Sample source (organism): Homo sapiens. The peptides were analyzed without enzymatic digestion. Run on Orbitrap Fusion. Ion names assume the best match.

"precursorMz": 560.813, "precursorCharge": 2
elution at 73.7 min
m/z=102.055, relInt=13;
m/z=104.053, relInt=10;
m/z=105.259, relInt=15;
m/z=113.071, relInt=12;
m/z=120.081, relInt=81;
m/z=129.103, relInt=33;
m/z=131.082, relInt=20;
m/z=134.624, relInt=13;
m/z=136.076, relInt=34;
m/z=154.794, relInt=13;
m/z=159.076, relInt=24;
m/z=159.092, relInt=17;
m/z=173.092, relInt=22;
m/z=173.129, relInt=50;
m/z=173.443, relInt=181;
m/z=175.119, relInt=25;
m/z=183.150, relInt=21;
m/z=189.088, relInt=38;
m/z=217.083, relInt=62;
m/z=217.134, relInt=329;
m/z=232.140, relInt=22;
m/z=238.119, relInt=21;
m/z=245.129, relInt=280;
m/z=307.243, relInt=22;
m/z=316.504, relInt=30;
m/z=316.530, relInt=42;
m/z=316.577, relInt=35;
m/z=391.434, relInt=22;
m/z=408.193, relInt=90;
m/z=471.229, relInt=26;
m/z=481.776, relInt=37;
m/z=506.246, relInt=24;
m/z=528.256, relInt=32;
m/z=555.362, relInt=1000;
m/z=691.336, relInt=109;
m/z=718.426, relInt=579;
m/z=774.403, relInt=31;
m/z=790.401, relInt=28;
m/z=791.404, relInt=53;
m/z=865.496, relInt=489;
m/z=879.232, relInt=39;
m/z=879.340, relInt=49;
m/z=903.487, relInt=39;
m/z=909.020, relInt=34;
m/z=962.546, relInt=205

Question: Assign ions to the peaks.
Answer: 175.119 [y1 +R], 232.140 [y2 +G], 555.362 [y5 +PLI], 718.426 [y6 +Y], 865.496 [y7 +F], 962.546 [y8 +P], 481.776 [y8 2+], 159.076 [b2 +GT], 238.119 [b3-H2O], 131.082 [a2], 217.134 [int. PF-CO], 245.129 [int. PF], 408.193 [int. PFY], 120.081 [imm(F)], 136.076 [imm(Y)]

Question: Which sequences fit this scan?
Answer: GTPFYPLIGR
Estimated probability: 99%

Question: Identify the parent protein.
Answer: Terminal uridylyltransferase 4 (TUT4, Q5TAX3), residues 1263 to 1272.

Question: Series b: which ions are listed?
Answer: b2.

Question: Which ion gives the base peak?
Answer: m/z 555.362 represents y5, namely the last 5 residues (PLIGR), charge 1+.